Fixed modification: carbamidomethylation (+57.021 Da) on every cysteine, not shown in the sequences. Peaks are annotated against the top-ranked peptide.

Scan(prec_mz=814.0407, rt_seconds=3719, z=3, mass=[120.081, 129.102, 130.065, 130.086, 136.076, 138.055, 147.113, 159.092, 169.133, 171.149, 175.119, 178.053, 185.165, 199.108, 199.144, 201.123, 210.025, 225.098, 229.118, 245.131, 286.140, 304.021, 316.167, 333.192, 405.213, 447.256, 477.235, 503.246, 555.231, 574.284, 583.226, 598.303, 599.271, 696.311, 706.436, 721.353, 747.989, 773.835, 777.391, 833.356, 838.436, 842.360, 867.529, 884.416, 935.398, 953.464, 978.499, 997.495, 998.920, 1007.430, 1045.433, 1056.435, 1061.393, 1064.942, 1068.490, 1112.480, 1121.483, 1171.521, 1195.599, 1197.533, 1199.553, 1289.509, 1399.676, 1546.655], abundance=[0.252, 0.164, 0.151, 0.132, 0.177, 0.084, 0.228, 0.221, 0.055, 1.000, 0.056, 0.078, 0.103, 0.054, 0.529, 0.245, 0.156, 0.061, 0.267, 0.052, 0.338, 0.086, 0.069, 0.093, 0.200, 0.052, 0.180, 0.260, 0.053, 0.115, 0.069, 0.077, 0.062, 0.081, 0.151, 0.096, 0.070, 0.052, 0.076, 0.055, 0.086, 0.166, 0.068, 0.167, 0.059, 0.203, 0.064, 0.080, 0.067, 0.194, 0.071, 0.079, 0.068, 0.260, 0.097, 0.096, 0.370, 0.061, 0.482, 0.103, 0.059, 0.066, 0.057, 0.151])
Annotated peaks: y_1 at 147.113; y_2 at 333.192; y_5 at 838.436; y_6 at 953.464; y_6++ at 477.235; y_7 at 1068.490; y_8 at 1197.533; y_8++ at 599.271; y_11 at 1546.655; y_11++ at 773.835; y_12++ at 842.360; y_13++ at 935.398; y_15++ at 1007.430; y_16++ at 1064.942; y_17++ at 1121.483; y_17+++ at 747.989; b_2 at 199.144; y_1-H2O at 129.102; y_1-NH3 at 130.086; y_2-NH3 at 316.167; y_12-H2O++ at 833.356; y_15-NH3++ at 998.920; y_16-NH3++ at 1056.435; y_17-H2O++ at 1112.480; a_2 at 171.149; int ID-CO at 201.123; int HS at 225.098; int ID at 229.118; int IDG at 286.140; immonium F at 120.081; immonium Y at 136.076; immonium W at 159.092
Candidates, best first:
  VVIDGSWHSFDEDDRYWWK	99%
PTMs: none; Elemental formula: C114H150N28O33; Theoretical neutral mass: 2439.0920 Da; Mass error: +3.4 ppm; Intensity explained: 65%; Bond coverage: 12 of 18; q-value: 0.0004; Protein: NACHT, LRR and PYD domains-containing protein 5 (NLRP5, P59047); Taxon: Homo sapiens; Residues the ladder does not order: G5-S6, S9-D11, R15-W17

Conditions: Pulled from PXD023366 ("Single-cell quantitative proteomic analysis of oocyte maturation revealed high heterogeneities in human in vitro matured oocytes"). The sample originates from Homo sapiens. Sample conditions: material: oocyte (single cell); time: metaphase II; treatment: in vivo maturation. Enzymatic digestion was performed using trypsin. MS instrument: Q Exactive HF | fragmentation: HCD.